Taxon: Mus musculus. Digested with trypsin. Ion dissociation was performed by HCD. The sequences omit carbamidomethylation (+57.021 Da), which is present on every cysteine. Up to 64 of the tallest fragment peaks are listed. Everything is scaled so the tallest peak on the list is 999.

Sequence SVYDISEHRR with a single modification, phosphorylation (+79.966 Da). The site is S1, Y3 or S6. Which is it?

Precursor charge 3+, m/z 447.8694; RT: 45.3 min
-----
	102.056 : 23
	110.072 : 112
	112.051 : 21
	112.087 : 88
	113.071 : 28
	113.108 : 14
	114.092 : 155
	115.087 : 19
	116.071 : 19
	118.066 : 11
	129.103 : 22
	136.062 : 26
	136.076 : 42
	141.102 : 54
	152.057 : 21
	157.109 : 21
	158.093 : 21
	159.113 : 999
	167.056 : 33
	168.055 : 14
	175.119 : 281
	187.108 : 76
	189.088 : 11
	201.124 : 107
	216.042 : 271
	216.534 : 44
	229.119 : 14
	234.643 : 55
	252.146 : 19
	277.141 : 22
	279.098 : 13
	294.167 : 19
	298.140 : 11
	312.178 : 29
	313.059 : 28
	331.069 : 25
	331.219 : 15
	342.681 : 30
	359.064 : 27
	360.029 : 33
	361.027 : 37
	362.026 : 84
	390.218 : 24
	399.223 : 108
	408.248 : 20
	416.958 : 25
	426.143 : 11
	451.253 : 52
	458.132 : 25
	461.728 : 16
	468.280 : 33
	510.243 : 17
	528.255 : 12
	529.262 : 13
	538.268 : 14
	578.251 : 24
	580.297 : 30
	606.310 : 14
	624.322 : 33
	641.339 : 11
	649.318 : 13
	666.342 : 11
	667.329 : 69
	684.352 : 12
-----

When tested against b2 at 187.108 and y8^2 at 578.251, the placement at Y3 holds and the placement at S1 does not. Checked against y5^2 at 342.681, y6^2 at 399.223 and y5 at 684.352: Y3 fits, no fit for S6. The peptide is SVY[Phospho]DISEHRR; the site is Y3.

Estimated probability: 99%
Peak assignments: imm E at 102.06, imm H at 110.07, imm R-NH3 at 112.09, imm Y at 136.08, y1-H2O at 157.11, y1-NH3 at 158.09, a2 at 159.11, y1 at 175.12, b2 at 187.11, internal IS at 201.12, imm Y(ph) at 216.04, internal DI at 229.12, y3^2 at 234.64, internal HR at 294.17, internal Y[Phospho]D-CO at 331.07, y2 at 331.22, y5^2 at 342.68, internal Y[Phospho]D at 359.06, y6-H2O^2 at 390.22, y6^2 at 399.22, y3-NH3 at 451.25, internal VY[Phospho]D at 458.13, y3 at 468.28, internal SEHR at 510.24, y8^2 at 578.25, y4-NH3 at 580.30, y5-H2O at 666.34, y5-NH3 at 667.33, y5 at 684.35